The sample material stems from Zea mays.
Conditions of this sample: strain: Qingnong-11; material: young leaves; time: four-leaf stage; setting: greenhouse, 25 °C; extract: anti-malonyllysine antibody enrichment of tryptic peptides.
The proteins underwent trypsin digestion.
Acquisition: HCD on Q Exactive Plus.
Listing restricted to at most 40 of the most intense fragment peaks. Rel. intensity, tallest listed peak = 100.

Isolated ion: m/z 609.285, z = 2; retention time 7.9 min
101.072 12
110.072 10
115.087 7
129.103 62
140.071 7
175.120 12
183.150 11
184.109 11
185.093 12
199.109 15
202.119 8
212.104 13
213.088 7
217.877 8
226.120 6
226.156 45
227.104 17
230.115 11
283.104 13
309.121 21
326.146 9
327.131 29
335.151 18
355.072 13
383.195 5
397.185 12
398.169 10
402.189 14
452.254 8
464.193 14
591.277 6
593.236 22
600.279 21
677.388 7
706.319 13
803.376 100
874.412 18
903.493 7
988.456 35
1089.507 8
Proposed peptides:
  QTNAPIEEC(cam)R: 50%
  QTNAPLEEC(cam)R: 50%
Leucine and isoleucine cannot be told apart here.
Precursor neutral mass: 1216.555 Da
Interpreted peaks for the first candidate: 101.072 (a1), 175.120 (y1), 202.119 (a2), 212.104 (b2-H2O), 213.088 (b2-NH3), 230.115 (b2), 326.146 (b3-H2O), 327.131 (b3-NH3), 335.151 (y2), 397.185 (b4-H2O), 398.169 (b4-NH3), 402.189 (y6++), 464.193 (y3), 593.236 (y4), 600.279 (precursor-H2O++), 706.319 (y5), 803.376 (y6), 874.412 (y7), 988.456 (y8), 1089.507 (y9)